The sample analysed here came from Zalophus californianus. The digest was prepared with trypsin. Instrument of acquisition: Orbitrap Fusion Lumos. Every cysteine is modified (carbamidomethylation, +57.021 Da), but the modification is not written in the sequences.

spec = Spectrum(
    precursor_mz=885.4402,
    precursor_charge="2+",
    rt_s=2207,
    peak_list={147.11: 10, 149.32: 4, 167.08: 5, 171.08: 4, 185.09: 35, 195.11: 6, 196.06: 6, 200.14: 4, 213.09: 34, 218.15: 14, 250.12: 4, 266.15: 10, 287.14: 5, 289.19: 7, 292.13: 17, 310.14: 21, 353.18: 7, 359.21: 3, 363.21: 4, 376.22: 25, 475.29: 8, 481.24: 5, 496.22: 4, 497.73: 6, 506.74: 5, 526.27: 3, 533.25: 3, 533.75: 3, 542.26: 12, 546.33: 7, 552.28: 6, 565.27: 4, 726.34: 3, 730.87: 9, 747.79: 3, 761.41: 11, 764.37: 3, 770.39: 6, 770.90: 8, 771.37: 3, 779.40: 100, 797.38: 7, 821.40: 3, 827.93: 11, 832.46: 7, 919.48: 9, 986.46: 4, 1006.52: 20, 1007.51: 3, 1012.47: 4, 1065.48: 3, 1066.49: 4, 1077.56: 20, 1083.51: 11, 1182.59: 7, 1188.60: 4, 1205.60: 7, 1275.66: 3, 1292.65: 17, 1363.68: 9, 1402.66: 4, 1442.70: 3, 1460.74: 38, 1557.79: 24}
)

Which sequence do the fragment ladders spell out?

For precursor m/z 885.4402 and charge 2+: neutral mass 1768.866 Da.

y series, reading in from the C-terminus, initial value water plus a proton (19.018):
y1 147.11: +128.09 = K
y2 218.15: +71.04 = A
y3 289.19: +71.04 = A
y4 376.22: +87.03 = S
y5 475.29: +99.07 = V
y6 546.33: +71.04 = A
y8 761.41: +215.08 = possibly N + T, or Q + S
y9 832.46: +71.05 = A
y10 919.48: +87.02 = S
y11 1006.52: +87.04 = S
y12 1077.56: +71.04 = A
y13 1205.60: +128.04 = Q
y14 1292.65: +87.05 = S
y15 1363.68: +71.03 = A
y16 1460.74: +97.06 = P
y17 1557.79: +97.05 = P
Last y ion to MH+: 212.08 = possibly D + P

b ladder, starting at 1.007 for a proton, read from the N-terminus:
b2 213.09: +212.08 = possibly D + P
b3 310.14: +97.05 = P
b 565.27: +255.13 = an unread stretch
b 764.37: +199.10 = possibly A + Q

Partial sequence: [212.08 Da]PPASQASSA[215.08 Da]AVSAAK.

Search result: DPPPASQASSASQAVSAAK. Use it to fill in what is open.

The gap of 212.08 is DP, calculated 212.080.
The gap of 215.08 is SQ, calculated 215.091.
Whole peptide: calculated 1768.859 Da, measured 1768.866.

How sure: near certain
Assigned peaks:
* 779.40 = y17^2+
* 1460.74 = y16
* 185.09 = a2
* 213.09 = b2
* 376.22 = y4
* 1557.79 = y17
* 310.14 = b3
* 1006.52 = y11
* 1077.56 = y12
* 1292.65 = y14
* 292.13 = b3-18
* 218.15 = y2
* 542.26 = internal PASQAS
* 827.93 = y18^2+
* 761.41 = y8
* 147.11 = y1
* 266.15 = internal PPA
* 1363.68 = y15
* 919.48 = y10
* 730.87 = y16^2+
* 770.90 = y17-18^2+ iso1
* 475.29 = y5
* 353.18 = internal PPAS
* 546.33 = y6
* 1205.60 = y13
* 832.46 = y9
* 289.19 = y3
* 770.39 = y17-18^2+
* 195.11 = internal PP
* 552.28 = internal PPASQA
* 481.24 = internal PPASQ
* 287.14 = internal ASQ
* 1188.60 = y13-17
* 200.14 = y2-18
* 565.27 = b6
* 363.21 = internal PPPA
* 764.37 = b8